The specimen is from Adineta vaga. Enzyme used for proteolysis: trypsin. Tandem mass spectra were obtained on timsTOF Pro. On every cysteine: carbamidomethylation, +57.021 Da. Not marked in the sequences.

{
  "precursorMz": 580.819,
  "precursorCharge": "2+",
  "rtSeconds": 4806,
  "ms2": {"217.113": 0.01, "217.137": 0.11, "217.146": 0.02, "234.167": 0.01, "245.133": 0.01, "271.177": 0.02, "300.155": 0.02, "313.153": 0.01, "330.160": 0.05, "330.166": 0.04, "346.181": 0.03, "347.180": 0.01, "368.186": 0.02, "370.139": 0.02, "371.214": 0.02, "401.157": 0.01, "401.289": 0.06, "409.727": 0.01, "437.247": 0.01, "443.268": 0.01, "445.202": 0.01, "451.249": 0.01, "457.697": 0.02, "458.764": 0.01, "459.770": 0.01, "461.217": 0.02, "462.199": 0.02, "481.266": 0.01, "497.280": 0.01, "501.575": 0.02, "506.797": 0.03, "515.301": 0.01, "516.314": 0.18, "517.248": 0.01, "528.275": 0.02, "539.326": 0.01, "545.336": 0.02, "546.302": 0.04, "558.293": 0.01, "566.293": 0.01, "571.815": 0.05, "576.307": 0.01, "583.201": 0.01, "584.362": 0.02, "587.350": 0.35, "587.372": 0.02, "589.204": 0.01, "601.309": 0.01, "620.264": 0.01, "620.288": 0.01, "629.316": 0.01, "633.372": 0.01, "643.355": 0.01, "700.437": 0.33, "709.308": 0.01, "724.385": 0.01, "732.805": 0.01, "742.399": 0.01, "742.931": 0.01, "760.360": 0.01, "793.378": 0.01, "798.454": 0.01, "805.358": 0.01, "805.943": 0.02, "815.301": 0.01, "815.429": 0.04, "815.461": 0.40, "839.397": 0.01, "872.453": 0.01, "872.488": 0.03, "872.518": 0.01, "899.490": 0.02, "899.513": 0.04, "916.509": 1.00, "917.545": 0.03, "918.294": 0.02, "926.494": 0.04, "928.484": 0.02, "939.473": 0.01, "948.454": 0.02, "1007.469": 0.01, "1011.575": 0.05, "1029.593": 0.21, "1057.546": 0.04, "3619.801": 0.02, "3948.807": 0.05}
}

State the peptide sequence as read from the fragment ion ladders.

The precursor ion (m/z 580.819, charge 2+) has a neutral mass of 1159.623 Da.

y ions: C-terminus first, starting mass water plus a proton (19.018):
y(n) 401.289: +382.271 = a stretch that the mass alone does not identify
y(n) 516.314: +115.025 = D
y(n) 587.350: +71.036 = A
y(n) 700.437: +113.087 = L/I
y(n) 815.461: +115.024 = D
y(n) 916.509: +101.048 = T
y(n) 1029.593: +113.084 = L/I
Between the last y ion and the whole peptide (MH+): 131.04 = M

The b series is read from the N-terminus and starts from a proton (1.007):
b2 245.133: +244.126 = a gap that could be F + P, or L/I + M
b3 346.181: +101.048 = T
b(n) 760.360: +414.179 = a stretch that the mass alone does not identify
Last b ion to MH+ minus water: 382.26 = a stretch that the mass alone does not identify

These steps get as far as MLTDLAD(382.271 Da), leaving the gaps open. Any L could be I.

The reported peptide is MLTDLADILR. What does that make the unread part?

ILR weighs 382.269, for the gap of 382.271.
Whole peptide: calculated 1159.627 Da, measured 1159.623.

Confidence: confident, 99%
Peak assignments: 401.289 = y3 | 516.314 = y4 | 587.350 = y5 | 700.437 = y6 | 815.461 = y7 | 916.509 = y8 | 458.764 = y8++ | 1029.593 = y9 | 515.301 = y9++ | 245.133 = b2 | 346.181 = b3 | 760.360 = b7 | 271.177 = y2-NH3 | 899.490 = y8-NH3 | 1011.575 = y9-H2O | 506.797 = y9-NH3++ | 217.137 = a2 | 571.815 = prec-H2O++ | 300.155 = internal-DLA | 330.166 = internal-LTD